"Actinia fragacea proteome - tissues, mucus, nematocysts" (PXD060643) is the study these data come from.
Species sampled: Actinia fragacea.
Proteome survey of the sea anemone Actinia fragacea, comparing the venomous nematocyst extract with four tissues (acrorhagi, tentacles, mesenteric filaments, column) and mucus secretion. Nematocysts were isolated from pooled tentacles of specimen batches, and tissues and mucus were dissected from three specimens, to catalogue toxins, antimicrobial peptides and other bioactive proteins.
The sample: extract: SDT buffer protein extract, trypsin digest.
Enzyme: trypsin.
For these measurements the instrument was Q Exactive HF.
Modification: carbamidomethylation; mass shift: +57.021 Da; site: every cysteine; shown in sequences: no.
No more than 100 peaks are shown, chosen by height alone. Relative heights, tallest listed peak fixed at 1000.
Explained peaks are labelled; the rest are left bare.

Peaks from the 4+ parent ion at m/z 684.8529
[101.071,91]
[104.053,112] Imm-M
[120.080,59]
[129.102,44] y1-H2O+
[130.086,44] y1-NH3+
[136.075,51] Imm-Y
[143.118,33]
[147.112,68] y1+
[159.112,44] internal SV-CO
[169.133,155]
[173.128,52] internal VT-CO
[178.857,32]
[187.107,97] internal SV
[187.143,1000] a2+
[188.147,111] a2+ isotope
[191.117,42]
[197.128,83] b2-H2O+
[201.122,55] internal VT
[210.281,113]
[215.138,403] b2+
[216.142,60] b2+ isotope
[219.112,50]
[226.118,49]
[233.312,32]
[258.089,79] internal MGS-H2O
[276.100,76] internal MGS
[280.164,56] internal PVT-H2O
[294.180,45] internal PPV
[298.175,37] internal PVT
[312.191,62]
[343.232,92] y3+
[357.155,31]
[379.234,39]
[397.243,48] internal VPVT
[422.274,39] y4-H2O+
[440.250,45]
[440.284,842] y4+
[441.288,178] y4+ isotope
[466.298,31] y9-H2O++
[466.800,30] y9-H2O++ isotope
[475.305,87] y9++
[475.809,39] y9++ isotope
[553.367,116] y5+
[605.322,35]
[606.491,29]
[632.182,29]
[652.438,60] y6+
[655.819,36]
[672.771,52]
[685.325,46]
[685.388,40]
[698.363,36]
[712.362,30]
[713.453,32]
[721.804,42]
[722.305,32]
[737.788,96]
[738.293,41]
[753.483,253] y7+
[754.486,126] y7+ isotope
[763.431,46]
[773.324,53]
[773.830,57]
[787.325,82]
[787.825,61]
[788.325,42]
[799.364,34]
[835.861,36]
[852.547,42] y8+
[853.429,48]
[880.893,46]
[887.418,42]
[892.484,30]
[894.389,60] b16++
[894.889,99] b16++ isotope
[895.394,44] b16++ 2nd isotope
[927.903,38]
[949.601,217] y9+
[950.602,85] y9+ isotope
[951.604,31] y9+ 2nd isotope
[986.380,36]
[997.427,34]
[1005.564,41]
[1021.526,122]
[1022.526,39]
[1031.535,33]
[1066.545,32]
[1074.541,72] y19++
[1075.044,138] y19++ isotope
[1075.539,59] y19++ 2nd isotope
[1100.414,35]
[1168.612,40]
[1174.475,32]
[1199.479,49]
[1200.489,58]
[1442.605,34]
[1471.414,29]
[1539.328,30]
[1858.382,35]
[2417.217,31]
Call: TLMGSVSDYCVHHSNVPVTVIPPVK
Posterior probability: 90%
Modified residues: only the fixed ones; Formula: C121H194N32O36S2; Calculated mass: 2735.3775 Da; Mass error: +1.8 ppm; Bond coverage: 10 of 24; From protein: Universal stress protein A-like protein (LOC116304095, A0A6P8ITR2); Protein positions: 129-153